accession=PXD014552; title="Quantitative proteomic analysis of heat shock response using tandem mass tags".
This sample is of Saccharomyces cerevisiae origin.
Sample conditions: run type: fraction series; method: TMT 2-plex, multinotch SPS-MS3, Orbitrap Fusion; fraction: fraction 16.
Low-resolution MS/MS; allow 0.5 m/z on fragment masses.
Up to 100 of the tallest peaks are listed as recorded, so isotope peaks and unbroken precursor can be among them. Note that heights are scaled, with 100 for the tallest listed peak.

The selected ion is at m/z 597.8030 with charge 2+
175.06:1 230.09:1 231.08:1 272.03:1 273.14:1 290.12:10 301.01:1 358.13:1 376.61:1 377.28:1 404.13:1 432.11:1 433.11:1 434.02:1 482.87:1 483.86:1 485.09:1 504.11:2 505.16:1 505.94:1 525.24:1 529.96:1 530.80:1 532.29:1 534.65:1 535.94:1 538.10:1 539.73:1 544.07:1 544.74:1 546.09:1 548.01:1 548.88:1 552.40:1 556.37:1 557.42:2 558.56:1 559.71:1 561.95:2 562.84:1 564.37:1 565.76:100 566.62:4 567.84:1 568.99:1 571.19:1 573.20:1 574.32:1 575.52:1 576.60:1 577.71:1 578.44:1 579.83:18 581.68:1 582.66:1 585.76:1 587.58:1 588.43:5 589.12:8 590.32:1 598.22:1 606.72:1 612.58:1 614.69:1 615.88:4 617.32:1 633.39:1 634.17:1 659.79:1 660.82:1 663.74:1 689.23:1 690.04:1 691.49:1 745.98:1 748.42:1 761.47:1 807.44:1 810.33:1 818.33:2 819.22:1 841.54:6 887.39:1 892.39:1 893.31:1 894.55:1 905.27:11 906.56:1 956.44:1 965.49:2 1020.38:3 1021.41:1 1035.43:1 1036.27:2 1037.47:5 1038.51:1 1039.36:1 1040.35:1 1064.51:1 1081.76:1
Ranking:
  [+229.1629]-M[+15.9949]STPTAADR (45%)
  [+229.1629]-M[+15.9949]VLSNDDR (10%)
More than one sequence is compatible with the scan.
Assigned peaks (top candidate): 290.12 -> y2 | 905.27 -> b7 | 1020.38 -> b8 | 1021.41 -> b8 13C